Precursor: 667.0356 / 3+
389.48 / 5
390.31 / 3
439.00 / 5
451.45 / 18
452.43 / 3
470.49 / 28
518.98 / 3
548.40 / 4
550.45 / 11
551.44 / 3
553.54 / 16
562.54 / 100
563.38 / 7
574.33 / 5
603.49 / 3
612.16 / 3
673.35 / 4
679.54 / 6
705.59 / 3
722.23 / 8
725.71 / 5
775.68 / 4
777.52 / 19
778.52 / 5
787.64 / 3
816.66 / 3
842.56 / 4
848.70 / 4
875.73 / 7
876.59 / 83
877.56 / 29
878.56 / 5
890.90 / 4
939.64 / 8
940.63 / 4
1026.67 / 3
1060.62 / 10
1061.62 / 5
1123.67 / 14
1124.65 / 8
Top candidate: [iTRAQ8plex]-ATANDVPSPYEVK[iTRAQ8plex]
Posterior probability: 99%
Modifications: an iTRAQ 8-plex tag on the N-terminus and an iTRAQ 8-plex tag on K13; Chemical formula: C75[13C]14H143N21[15N]2O28; Precursor error: -1.7 ppm; Protein match: Protein disulfide-isomerase A3 (Pdia3, P11598)
Assigned peaks: b6^2+ at 439.00, y1 at 451.45, y1 isotope at 452.43, y5^2+ at 470.49, b3 at 548.40, y2 at 550.45, y2 isotope at 551.44, y7-H2O^2+ at 553.54, y7^2+ at 562.54, y8^2+ at 612.16, y3 at 679.54, b5 at 777.52, b5 isotope at 778.52, y4 at 842.56, b6 at 876.59, b6 isotope at 877.56, y5 at 939.64, y5 isotope at 940.63, y6 at 1026.67, b8 at 1060.62, b8 isotope at 1061.62, y7 at 1123.67, y7 isotope at 1124.65

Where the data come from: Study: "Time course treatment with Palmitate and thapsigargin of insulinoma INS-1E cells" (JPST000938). The specimen is from Rattus rattus. Sample conditions: material: INS-1E insulinoma cells; strain: INS-1E. Peptides were produced with trypsin as the protease. Mass spectrometer: LTQ Orbitrap Velos. Fragmentation method: CID. The fragment scans are low resolution (about ±0.5 m/z).